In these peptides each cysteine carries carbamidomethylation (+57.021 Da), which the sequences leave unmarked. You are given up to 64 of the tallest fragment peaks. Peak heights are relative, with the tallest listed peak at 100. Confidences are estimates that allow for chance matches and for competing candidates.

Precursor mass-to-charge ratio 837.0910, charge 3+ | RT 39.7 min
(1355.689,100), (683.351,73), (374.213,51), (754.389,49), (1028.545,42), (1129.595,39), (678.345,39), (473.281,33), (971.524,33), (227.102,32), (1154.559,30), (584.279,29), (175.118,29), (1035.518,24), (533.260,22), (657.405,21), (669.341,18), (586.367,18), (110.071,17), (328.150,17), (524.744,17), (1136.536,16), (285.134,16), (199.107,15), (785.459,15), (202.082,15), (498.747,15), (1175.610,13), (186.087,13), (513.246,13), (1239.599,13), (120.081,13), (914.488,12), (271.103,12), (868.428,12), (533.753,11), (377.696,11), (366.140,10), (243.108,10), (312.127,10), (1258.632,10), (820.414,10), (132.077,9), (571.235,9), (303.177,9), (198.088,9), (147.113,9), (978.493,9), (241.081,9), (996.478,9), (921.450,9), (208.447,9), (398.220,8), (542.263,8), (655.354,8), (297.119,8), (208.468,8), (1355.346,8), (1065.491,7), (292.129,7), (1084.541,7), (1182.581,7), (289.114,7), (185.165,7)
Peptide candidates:
1) HFLDAVANQSAPETGGEQALVAQR, probability 0.99
PTMs: none | Molecular formula: C107H169N33O37 | Theoretical neutral mass: 2508.2357 Da | Backbone bonds with an ion: 21 of 23 | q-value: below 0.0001
Assigned peaks: 1355.689 -> y13+, 683.351 -> b6+, 374.213 -> y3+, 754.389 -> b7+, 1028.545 -> y10+, 1129.595 -> y11+, 678.345 -> y13++, 473.281 -> y4+, 971.524 -> y9+, 227.102 -> int(PE), 1154.559 -> b11+, 584.279 -> b5+, 175.118 -> y1+, 533.260 -> b10-H2O++, 657.405 -> y6+, 669.341 -> y13-H2O++, 586.367 -> y5+, 110.071 -> imm(H), 328.150 -> int(PET), 1136.536 -> b11-H2O+, 285.134 -> b2+, 199.107 -> int(PE-CO), 785.459 -> y7+, 498.747 -> b9++, 186.087 -> int(AN), 513.246 -> b4+, 120.081 -> imm(F), 868.428 -> b8+, 533.753 -> b10-NH3++, 377.696 -> b7++, 243.108 -> int(NQ), 1258.632 -> y12+, 571.235 -> int(PETGGE), 303.177 -> y2+, 996.478 -> b9+, 398.220 -> b3+, 542.263 -> b10++, 655.354 -> a6+

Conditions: Digestion: trypsin. Note that the data were acquired on Q Exactive with HCD fragmentation.